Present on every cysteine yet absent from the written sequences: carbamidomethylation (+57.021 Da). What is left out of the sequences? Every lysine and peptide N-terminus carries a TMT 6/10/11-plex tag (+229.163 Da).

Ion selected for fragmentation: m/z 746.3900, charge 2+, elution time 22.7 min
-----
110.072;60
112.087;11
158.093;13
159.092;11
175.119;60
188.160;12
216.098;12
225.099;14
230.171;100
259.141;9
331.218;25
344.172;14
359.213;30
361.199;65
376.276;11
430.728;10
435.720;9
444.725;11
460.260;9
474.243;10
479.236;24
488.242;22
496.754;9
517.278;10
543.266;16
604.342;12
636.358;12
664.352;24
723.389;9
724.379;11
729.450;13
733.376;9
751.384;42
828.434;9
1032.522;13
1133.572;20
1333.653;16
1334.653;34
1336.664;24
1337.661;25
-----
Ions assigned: 110.072 = immonium H, 112.087 = immonium R-NH3, 158.093 = y1-NH3, 175.119 = y1, 216.098 = internal SQ, 225.099 = internal SH, 230.171 = tag ion, 259.141 = y2-NH3, 331.218 = a1, 359.213 = b1, 435.720 = b6-H2O 2+, 444.725 = b6 2+, 460.260 = b2, 479.236 = b7-H2O 2+, 488.242 = b7 2+, 517.278 = b3, 543.266 = b8-H2O 2+, 604.342 = y5, 636.358 = a4, 664.352 = b4, 723.389 = y6-H2O, 724.379 = y6-NH3, 733.376 = b5-H2O, 751.384 = b5, 828.434 = y7, 1032.522 = y9, 1133.572 = y10
First choice: ETGFSHSQITR
Match confidence: 90%
Formula: C61[13C]4H103N18[15N]O21; Theoretical neutral mass: 1490.7680 Da; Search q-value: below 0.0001; From protein: Calcineurin B homologous protein 1 (Chp1, P61022); Protein's organism: Mus musculus; Residues the ladder does not order: Q8-T10

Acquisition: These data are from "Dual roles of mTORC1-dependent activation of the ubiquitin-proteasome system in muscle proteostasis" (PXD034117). The sample was prepared from Mus musculus. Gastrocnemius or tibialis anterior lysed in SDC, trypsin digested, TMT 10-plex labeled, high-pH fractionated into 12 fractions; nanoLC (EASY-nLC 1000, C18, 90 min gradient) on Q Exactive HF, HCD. Protein cleavage by trypsin. Instrument of acquisition: Q Exactive HF.